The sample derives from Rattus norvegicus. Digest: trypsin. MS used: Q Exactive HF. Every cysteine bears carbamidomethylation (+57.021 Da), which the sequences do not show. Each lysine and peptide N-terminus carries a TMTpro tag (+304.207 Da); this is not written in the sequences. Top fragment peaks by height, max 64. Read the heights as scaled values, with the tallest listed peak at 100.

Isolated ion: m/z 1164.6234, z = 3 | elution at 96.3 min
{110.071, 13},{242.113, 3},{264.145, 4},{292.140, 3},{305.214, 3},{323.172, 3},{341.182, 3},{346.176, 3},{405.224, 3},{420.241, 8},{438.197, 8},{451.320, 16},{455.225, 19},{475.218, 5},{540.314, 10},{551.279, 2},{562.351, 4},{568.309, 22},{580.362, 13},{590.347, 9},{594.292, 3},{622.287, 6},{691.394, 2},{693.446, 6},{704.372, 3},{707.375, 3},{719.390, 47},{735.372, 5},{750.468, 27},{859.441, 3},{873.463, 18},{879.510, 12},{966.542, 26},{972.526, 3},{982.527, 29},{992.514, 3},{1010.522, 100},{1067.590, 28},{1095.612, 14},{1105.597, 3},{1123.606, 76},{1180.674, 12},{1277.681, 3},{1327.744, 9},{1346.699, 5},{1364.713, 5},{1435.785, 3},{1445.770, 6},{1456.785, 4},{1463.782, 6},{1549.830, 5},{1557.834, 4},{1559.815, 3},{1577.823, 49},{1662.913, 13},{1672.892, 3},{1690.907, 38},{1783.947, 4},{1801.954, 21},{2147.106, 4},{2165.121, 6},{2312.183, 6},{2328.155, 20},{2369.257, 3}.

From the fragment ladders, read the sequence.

For the precursor at m/z 1164.6234 in charge state 3+, the neutral mass is 3490.848 Da.

From a start of water plus a proton (19.018), the y ions read from the C-terminal end:
y1 451.320: +432.302 = K(+304.21)
y2 580.362: +129.042 = E
y3 693.446: +113.084 = L/I
y4 750.468: +57.022 = G
y5 879.510: +129.042 = E
y6 966.542: +87.032 = S
y7 1067.590: +101.048 = T
y8 1180.674: +113.084 = L/I
y9 1327.744: +147.070 = F
y10 1456.785: +129.041 = E
y11 1557.834: +101.049 = T
y13 1801.954: +244.120 = a mass that would fit F + P, or L/I + M
y? 2369.257: +567.303 = a gap of unknown composition
End of the y ladder to MH+: 1122.60 = a gap of unknown composition

The b ions, taken from the N-terminus, build up from a proton (1.007):
b1 420.241: +419.234 = D with the terminal +304.21
b3 590.347: +170.106 = a mass that would fit A + V, or G + L/I
b4 719.390: +129.043 = E
b6 873.463: +154.073 = a mass that would fit G + P
b7 1010.522: +137.059 = H
b8 1123.606: +113.084 = L/I
b10 1277.681: +154.075 = a mass that would fit G + P
b11 1364.713: +87.032 = S
b12 1463.782: +99.069 = V
b13 1577.823: +114.041 = N
b14 1690.907: +113.084 = L/I
b? 2165.121: +474.214 = a gap of unknown composition
b? 2312.183: +147.062 = F

Partial sequence: D[170.106 Da]E[154.073 Da]HL[154.075 Da]SVNL[244.120 Da]TEFLTSEGLEK. L stands for leucine or isoleucine, which have the same mass.

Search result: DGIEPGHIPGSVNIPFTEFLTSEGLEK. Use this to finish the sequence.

GI accounts for the 170.106 gap (calc. 170.106).
PG accounts for the 154.073 gap (calc. 154.074).
PG accounts for the 154.075 gap (calc. 154.074).
PF accounts for the 244.120 gap (calc. 244.121).
Its calculated mass is 3490.848 Da, and the precursor gives 3490.848.

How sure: near certain, 99%
Peak labels:
451.320	y1
580.362	y2
693.446	y3
750.468	y4
879.510	y5
966.542	y6
1067.590	y7
1180.674	y8
1327.744	y9
1456.785	y10
1557.834	y11
1801.954	y13
2369.257	y19
420.241	b1
590.347	b3
719.390	b4
873.463	b6
1010.522	b7
1123.606	b8
1277.681	b10
1364.713	b11
1463.782	b12
1577.823	b13
1690.907	b14
2165.121	b18
2312.183	b19
1783.947	y13-H2O
992.514	b7-H2O
1105.597	b8-H2O
1346.699	b11-H2O
1445.770	b12-H2O
1559.815	b13-H2O
1672.892	b14-H2O
2147.106	b18-H2O
562.351	a3
691.394	a4
982.527	a7
1095.612	a8
1435.785	a12
1549.830	a13
1662.913	a14
242.113	int. PGS
292.140	int. PGH
341.182	int. PGSV
346.176	int. PFT
405.224	int. PGHI
455.225	int. PGSVN
475.218	int. PFTE
568.309	int. PGSVNI
622.287	int. PFTEF
735.372	int. PFTEFL
110.071	immonium H
305.214	whole tag